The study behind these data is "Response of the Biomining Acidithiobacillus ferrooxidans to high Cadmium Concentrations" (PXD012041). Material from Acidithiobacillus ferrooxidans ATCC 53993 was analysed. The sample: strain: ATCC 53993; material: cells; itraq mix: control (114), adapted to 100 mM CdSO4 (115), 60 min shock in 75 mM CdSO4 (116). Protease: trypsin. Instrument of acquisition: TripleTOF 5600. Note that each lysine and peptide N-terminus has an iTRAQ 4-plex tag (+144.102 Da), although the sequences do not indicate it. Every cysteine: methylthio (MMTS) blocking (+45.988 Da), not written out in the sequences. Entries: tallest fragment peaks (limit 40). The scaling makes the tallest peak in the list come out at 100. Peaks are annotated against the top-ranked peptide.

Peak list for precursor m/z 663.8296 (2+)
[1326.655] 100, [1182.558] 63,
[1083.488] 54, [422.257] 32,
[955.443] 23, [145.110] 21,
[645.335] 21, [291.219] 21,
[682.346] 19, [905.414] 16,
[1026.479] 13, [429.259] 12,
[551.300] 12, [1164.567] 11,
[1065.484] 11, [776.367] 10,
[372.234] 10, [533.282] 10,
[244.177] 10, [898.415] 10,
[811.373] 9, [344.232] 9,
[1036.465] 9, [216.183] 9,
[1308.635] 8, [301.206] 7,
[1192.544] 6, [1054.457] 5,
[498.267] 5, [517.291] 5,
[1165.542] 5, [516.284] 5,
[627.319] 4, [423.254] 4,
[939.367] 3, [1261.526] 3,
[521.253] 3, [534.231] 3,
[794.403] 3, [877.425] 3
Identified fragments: 291.219 (y1), 422.257 (y2), 551.300 (y3), 682.346 (y4), 811.373 (y5), 898.415 (y6), 955.443 (y7), 1026.479 (y8), 1083.488 (y9), 244.177 (b1), 372.234 (b3), 429.259 (b4), 516.284 (b5), 645.335 (b6), 776.367 (b7), 905.414 (b8), 1036.465 (b9), 533.282 (y3-H2O), 1065.484 (y9-H2O), 627.319 (b6-H2O), 216.183 (a1), 877.425 (a8), 145.110 (whole tag)
Peptide candidates:
1) VGAGSEMEMK | 0.99
Mods: only the fixed ones; Elemental formula: C49[13C]6H95N13[15N]2O18S2; Precursor mass error: -8.8 ppm; Matched intensity: 58%; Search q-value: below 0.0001; Neutral mass: 1325.645 Da; Residues the ladder does not order: none